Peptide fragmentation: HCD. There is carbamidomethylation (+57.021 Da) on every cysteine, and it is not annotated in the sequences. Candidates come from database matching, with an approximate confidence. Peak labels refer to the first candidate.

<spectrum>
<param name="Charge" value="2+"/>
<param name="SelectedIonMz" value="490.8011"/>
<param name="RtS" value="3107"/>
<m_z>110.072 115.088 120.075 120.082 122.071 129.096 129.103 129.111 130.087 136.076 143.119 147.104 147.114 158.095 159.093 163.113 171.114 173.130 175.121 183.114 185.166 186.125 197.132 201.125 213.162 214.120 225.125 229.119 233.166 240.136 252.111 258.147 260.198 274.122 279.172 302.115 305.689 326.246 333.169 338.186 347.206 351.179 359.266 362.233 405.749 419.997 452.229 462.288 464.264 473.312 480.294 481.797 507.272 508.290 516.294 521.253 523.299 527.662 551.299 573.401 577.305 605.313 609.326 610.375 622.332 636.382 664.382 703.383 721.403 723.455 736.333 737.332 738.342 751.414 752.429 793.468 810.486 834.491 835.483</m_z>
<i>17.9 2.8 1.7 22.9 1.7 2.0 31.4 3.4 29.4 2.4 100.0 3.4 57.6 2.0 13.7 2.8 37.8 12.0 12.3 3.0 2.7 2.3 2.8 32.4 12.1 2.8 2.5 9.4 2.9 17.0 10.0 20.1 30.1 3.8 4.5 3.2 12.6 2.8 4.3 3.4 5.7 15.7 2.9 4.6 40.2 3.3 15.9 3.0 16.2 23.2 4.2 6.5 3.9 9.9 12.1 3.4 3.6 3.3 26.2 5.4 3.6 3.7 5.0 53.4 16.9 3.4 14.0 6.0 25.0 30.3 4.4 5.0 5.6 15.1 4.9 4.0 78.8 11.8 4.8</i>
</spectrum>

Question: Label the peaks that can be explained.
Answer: y1 +K (147.114), y2 +L (260.198), y3 +V (359.266), y4 +N (473.312), y5 +H (610.375), y5++ (305.689), y6 +L (723.455), y6++ (362.233), y7 +S (810.486), y7++ (405.749), y8++ +L (462.288), b2 +GL (171.114), b3 +S (258.147), b5 +LH (508.290), b6 +N (622.332), b7 +V (721.403), b8 +L (834.491), y1-H2O (129.103), y1-NH3 (130.087), y7-NH3 (793.468), b3-H2O (240.136), b6-NH3 (605.313), a2 (143.119), a5 (480.294), precursor-H2O++ (481.797), int. LS-CO (173.130), int. LS-H2O (183.114), int. VL-CO (185.166), int. NV-CO (186.125), int. LS (201.125), int. VL (213.162), int. NV (214.120), int. HN (252.111), int. SLH (338.186), int. HNV (351.179), int. SLHN (452.229), int. LHNV (464.264), immonium H (110.072)

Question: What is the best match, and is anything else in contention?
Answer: GLSLHNVLK (prob. 0.99)

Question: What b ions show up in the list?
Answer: b2, b3, b5, b6, b7 and b8.

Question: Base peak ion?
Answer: That's a2 at m/z 143.119, in other words the first 2 residues (GL), charge 1+, minus CO.

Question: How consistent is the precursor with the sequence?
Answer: Taking 490.7980 as the calculated m/z, the error equals +6.3 ppm.